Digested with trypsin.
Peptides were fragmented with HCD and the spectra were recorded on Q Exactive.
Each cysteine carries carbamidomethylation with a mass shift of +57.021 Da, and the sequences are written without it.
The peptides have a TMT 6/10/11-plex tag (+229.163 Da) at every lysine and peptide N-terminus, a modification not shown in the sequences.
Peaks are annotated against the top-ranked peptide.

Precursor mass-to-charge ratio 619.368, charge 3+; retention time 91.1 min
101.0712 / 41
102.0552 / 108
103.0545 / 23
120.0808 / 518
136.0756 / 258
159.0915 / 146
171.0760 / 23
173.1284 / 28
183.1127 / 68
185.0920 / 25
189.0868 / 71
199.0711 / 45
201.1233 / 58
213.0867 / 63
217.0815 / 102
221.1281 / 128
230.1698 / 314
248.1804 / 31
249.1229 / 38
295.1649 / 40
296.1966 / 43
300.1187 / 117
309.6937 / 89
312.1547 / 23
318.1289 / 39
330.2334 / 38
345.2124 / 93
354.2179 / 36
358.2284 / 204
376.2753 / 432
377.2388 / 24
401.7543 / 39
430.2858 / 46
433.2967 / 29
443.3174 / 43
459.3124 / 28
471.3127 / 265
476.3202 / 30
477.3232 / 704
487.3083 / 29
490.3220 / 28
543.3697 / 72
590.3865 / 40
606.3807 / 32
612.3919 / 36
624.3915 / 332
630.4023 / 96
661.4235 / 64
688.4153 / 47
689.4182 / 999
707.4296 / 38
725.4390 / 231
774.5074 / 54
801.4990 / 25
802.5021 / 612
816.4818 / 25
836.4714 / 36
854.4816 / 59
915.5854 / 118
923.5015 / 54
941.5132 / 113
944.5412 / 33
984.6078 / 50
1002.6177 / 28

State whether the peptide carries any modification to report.
No.

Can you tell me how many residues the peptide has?
Residues: 12.

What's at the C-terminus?
K, that is, lysine.

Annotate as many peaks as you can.
376.28 -> y1 +K; 477.32 -> y2 +T; 624.39 -> y3 +F; 725.44 -> y4 +T; 854.48 -> y5 +E; 941.51 -> y6 +S; 358.23 -> b1 +Q; 471.31 -> b2 +I; 689.42 -> b4 +FA; 802.50 -> b5 +I; 915.59 -> b6 +L; 1002.62 -> b7 +S; 459.31 -> y2-H2O; 606.38 -> y3-H2O; 707.43 -> y4-H2O; 354.22 -> y4-H2O^2+; 836.47 -> y5-H2O; 923.50 -> y6-H2O; 984.61 -> b7-H2O; 330.23 -> a1; 443.32 -> a2; 590.39 -> a3; 661.42 -> a4; 774.51 -> a5; 173.13 -> int. LS-CO; 183.11 -> int. LS-H2O; 189.09 -> int. SE-CO; 199.07 -> int. SE-H2O; 201.12 -> int. LS; 217.08 -> int. SE; 221.13 -> int. TF-CO; 249.12 -> int. TF; 300.12 -> int. SET-H2O; 318.13 -> int. SET; 101.07 -> immonium Q; 102.06 -> immonium E; 120.08 -> immonium F; 230.17 -> intact tag

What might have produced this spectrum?
  QIFAILSETFTK, 99%

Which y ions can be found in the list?
y1, y2, y3, y4, y5 and y6.

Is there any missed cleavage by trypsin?
It has none.